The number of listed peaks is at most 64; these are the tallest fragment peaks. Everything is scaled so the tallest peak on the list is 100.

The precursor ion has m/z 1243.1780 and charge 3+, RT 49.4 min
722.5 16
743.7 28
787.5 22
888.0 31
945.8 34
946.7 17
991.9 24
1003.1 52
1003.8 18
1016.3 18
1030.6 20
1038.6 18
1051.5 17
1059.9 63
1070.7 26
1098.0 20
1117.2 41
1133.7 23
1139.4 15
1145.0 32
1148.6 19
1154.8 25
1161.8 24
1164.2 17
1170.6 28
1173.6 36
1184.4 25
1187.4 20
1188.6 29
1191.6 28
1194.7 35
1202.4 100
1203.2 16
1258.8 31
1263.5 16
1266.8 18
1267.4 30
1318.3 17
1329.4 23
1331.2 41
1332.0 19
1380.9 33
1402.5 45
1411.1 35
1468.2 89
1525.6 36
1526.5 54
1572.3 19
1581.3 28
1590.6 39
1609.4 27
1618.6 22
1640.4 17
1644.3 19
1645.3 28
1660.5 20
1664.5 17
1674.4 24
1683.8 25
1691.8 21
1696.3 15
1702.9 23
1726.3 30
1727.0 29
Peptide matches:
1. M[+15.9949]ESEGGADDSAEEGDLLDDDDN[+0.9840]EDRGDDQLELIK 60%
2. M[+15.9949]ESEGGADDSAEEGDLLDDDDNEDRGDDQ[+0.9840]LELIK 10%
Too few site-determining ions to place the modification firmly.
Precursor neutral mass: 3726.512 Da
Peak assignments (top candidate):
722.5 16 none
743.7 28 none
787.5 22 none
888.0 31 none
945.8 34 none
946.7 17 none
991.9 24 none
1003.1 52 none
1003.8 18 y17(2+)
1016.3 18 none
1030.6 20 y9
1038.6 18 none
1051.5 17 none
1059.9 63 y18(2+)
1070.7 26 none
1098.0 20 none
1117.2 41 none
1133.7 23 none
1139.4 15 none
1145.0 32 none
1148.6 19 none
1154.8 25 none
1161.8 24 none
1164.2 17 none
1170.6 28 none
1173.6 36 none
1184.4 25 none
1187.4 20 none
1188.6 29 none
1191.6 28 none
1194.7 35 none
1202.4 100 y21(2+)
1203.2 16 none
1258.8 31 none
1263.5 16 none
1266.8 18 none
1267.4 30 y22(2+)
1318.3 17 none
1329.4 23 none
1331.2 41 none
1332.0 19 none
1380.9 33 none
1402.5 45 none
1411.1 35 y25(2+)
1468.2 89 y26(2+)
1525.6 36 y27(2+)
1526.5 54 none
1572.3 19 none
1581.3 28 none
1590.6 39 none
1609.4 27 b16 or y30-H2O(2+)
1618.6 22 y30(2+)
1640.4 17 none
1644.3 19 none
1645.3 28 none
1660.5 20 none
1664.5 17 none
1674.4 24 none
1683.8 25 none
1691.8 21 none
1696.3 15 none
1702.9 23 none
1726.3 30 y32(2+)
1727.0 29 none

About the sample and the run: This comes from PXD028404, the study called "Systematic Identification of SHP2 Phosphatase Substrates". The sample originates from Homo sapiens. Conditions of this sample: strain: HEK293 SHP2 knockout; material: cells; genotype: wild-type SHP2; treatment: EGF. The protease used was trypsin. Setup: LTQ Orbitrap Velos, CID. The fragment scans are low resolution (about ±0.5 m/z).